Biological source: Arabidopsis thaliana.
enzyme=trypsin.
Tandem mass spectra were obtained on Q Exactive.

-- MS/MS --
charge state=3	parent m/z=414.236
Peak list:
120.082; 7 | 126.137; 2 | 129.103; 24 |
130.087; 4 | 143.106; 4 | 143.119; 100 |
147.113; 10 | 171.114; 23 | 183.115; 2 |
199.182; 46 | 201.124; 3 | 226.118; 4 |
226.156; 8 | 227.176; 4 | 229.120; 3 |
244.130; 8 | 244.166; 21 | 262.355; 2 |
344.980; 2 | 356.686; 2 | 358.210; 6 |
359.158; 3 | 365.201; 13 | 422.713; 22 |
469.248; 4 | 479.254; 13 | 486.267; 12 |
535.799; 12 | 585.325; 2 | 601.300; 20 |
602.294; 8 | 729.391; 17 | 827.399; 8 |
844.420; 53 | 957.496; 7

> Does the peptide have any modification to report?
Modifications to report: none.

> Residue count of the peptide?
The peptide is 11 residues long.

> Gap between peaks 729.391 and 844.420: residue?
The match is aspartate (D): gap 115.029, residue mass 115.027.

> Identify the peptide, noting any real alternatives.
AVLIDKDQNPK (confidence 0.99)

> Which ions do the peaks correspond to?
143.119 = a2, 844.420 = y7, 199.182 = int LI-CO, 129.103 = y1-H2O, 171.114 = b2, 422.713 = y7++, 244.166 = y2, 601.300 = y5, 729.391 = y6, 365.201 = y6++, 479.254 = y8++, 486.267 = y4, 535.799 = y9++, 147.113 = y1, 827.399 = y7-NH3, 244.130 = int DK, 226.156 = y2-H2O, 957.496 = y8, 358.210 = y3, 130.087 = y1-NH3, 227.176 = int LI, 469.248 = y4-NH3, 201.124 = int ID-CO, 359.158 = int DKD, 229.120 = int ID, 585.325 = y10++, 356.686 = y6-NH3++

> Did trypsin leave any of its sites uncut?
1, C-terminal to K6.

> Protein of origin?
3-hydroxyisobutyryl-CoA hydrolase-like protein 3, mitochondrial (At4g13360, Q9T0K7), residues 381 to 391 (not unique: other genes encoding it, 2).

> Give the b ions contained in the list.
b2.

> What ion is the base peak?
The peak at m/z 143.119 comes from a2, that is, the first 2 residues (AV), charge 1+, minus CO.